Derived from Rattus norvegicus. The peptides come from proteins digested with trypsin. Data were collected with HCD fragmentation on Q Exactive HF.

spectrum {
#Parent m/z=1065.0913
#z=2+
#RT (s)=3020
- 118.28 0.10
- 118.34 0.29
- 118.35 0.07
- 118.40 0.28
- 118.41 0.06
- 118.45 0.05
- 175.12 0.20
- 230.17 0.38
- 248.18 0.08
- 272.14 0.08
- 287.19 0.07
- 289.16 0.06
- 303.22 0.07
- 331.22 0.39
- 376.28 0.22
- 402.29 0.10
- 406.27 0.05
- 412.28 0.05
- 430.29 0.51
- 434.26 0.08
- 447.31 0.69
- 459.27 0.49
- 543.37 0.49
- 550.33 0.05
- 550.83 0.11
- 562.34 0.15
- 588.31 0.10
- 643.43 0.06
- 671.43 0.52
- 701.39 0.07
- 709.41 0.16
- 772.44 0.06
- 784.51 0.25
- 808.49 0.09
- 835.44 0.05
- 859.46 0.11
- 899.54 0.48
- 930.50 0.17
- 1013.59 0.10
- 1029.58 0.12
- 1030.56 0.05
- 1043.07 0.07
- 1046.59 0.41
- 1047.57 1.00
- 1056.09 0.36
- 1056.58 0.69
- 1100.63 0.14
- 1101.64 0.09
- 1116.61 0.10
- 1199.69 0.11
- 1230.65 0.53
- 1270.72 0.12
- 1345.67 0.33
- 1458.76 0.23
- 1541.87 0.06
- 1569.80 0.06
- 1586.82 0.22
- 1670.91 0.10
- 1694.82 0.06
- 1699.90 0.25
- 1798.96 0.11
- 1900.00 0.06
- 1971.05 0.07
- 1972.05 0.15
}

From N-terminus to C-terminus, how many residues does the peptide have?
It contains 18 residues.

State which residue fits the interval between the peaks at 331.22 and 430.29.
The interval measures 99.07 and matches valine (V), residue mass 99.07.

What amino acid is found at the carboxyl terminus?
It is arginine (R).

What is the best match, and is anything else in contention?
1) (+229.16)-TVLQIDNSVASALEGINR (0.99)

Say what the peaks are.
175.12: y1; 230.17: tag ion; 272.14: y2-NH3; 289.16: y2; 303.22: a1; 331.22: b1; 402.29: a2; 412.28: b2-H2O; 430.29: b2; 459.27: y4; 543.37: b3; 588.31: y5; 643.43: a4; 671.43: b4; 701.39: y6; 772.44: y7; 784.51: b5; 859.46: y8; 899.54: b6; 930.50: y9; 1013.59: b7; 1029.58: y10; 1056.09: precursor-H2O²⁺; 1056.58: precursor-NH3²⁺; 1100.63: b8; 1116.61: y11; 1199.69: b9; 1230.65: y12; 1270.72: b10; 1345.67: y13; 1458.76: y14; 1541.87: b13; 1569.80: y15-NH3; 1586.82: y15; 1670.91: b14; 1699.90: y16; 1798.96: y17

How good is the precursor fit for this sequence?
The m/z calculates to 1065.0918, so the error is -0.5 ppm.

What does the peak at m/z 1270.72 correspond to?
The peak at m/z 1270.72 is the ion b10, which here means the first 10 residues (TVLQIDNSVA), charge 1+.

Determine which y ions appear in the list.
y1, y2, y4, y5, y6, y7, y8, y9, y10, y11, y12, y13, y14, y15, y16 and y17.

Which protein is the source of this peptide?
Mitochondrial import receptor subunit TOM34 (Tomm34, Q3KRD5), residues 110 to 127.